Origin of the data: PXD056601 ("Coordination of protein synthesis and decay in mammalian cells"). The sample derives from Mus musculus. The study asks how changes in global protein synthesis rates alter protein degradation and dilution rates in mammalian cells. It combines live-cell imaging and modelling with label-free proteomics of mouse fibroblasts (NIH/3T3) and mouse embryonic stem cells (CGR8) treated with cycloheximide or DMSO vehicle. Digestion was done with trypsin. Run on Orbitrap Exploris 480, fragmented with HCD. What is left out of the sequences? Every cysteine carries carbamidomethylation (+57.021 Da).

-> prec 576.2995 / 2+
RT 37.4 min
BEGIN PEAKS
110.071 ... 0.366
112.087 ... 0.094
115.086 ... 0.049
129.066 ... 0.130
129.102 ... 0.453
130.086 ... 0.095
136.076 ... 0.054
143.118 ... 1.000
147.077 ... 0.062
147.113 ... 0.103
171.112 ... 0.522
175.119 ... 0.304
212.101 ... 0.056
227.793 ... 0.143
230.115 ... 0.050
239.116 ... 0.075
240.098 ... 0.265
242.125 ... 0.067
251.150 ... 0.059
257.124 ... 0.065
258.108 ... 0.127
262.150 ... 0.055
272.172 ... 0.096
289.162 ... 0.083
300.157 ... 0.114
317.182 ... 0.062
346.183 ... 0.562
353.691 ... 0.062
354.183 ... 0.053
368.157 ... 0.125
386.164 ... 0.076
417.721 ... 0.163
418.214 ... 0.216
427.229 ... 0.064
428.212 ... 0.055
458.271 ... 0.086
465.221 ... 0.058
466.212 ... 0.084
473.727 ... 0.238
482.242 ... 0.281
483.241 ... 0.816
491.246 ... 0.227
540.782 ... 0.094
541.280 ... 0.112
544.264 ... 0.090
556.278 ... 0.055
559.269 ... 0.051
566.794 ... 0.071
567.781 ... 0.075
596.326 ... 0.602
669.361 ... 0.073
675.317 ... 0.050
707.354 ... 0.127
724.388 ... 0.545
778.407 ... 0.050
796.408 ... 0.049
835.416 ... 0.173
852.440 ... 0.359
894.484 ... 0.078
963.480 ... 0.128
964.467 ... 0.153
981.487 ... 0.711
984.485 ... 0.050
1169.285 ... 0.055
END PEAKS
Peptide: AVEQQLHGNR (99%)
Calculated monoisotopic mass: 1150.5843 Da; Error: +0.1 ppm; Cleavages seen: 9 of 9; Source protein: Protein mono-ADP-ribosyltransferase PARP4 (Parp4, E9PYK3); Species: Mus musculus; Measured neutral mass: 1150.584 Da
Labelled peaks:
BEGIN PEAKS
110.071 ... 0.366 <Imm-H>
112.087 ... 0.094 <Imm-R-NH3>
115.086 ... 0.049 <unknown>
129.066 ... 0.130 <unknown>
129.102 ... 0.453 <unknown>
130.086 ... 0.095 <unknown>
136.076 ... 0.054 <unknown>
143.118 ... 1.000 <a2>
147.077 ... 0.062 <unknown>
147.113 ... 0.103 <unknown>
171.112 ... 0.522 <b2>
175.119 ... 0.304 <y1>
212.101 ... 0.056 <unknown>
227.793 ... 0.143 <unknown>
230.115 ... 0.050 <int EQ-CO>
239.116 ... 0.075 <unknown>
240.098 ... 0.265 <int EQ-H2O>
242.125 ... 0.067 <unknown>
251.150 ... 0.059 <int LH>
257.124 ... 0.065 <int QQ>
258.108 ... 0.127 <int EQ>
262.150 ... 0.055 <unknown>
272.172 ... 0.096 <unknown>
289.162 ... 0.083 <y2>
300.157 ... 0.114 <b3>
317.182 ... 0.062 <unknown>
346.183 ... 0.562 <y3>
353.691 ... 0.062 <unknown>
354.183 ... 0.053 <y6-NH3²⁺>
368.157 ... 0.125 <int EQQ-H2O>
386.164 ... 0.076 <int EQQ>
417.721 ... 0.163 <unknown>
418.214 ... 0.216 <y7-NH3²⁺>
427.229 ... 0.064 <unknown>
428.212 ... 0.055 <b4>
458.271 ... 0.086 <unknown>
465.221 ... 0.058 <unknown>
466.212 ... 0.084 <y4-NH3>
473.727 ... 0.238 <unknown>
482.242 ... 0.281 <y8-H2O²⁺>
483.241 ... 0.816 <y4>
491.246 ... 0.227 <y8²⁺>
540.782 ... 0.094 <y9²⁺>
541.280 ... 0.112 <y9²⁺ M+1>
544.264 ... 0.090 <unknown>
556.278 ... 0.055 <b5>
559.269 ... 0.051 <unknown>
566.794 ... 0.071 <unknown>
567.781 ... 0.075 <prec-NH3²⁺>
596.326 ... 0.602 <y5>
669.361 ... 0.073 <b6>
675.317 ... 0.050 <unknown>
707.354 ... 0.127 <y6-NH3>
724.388 ... 0.545 <y6>
778.407 ... 0.050 <unknown>
796.408 ... 0.049 <unknown>
835.416 ... 0.173 <y7-NH3>
852.440 ... 0.359 <y7>
894.484 ... 0.078 <unknown>
963.480 ... 0.128 <y8-H2O>
964.467 ... 0.153 <y8-NH3>
981.487 ... 0.711 <y8>
984.485 ... 0.050 <unknown>
1169.285 ... 0.055 <unknown>
END PEAKS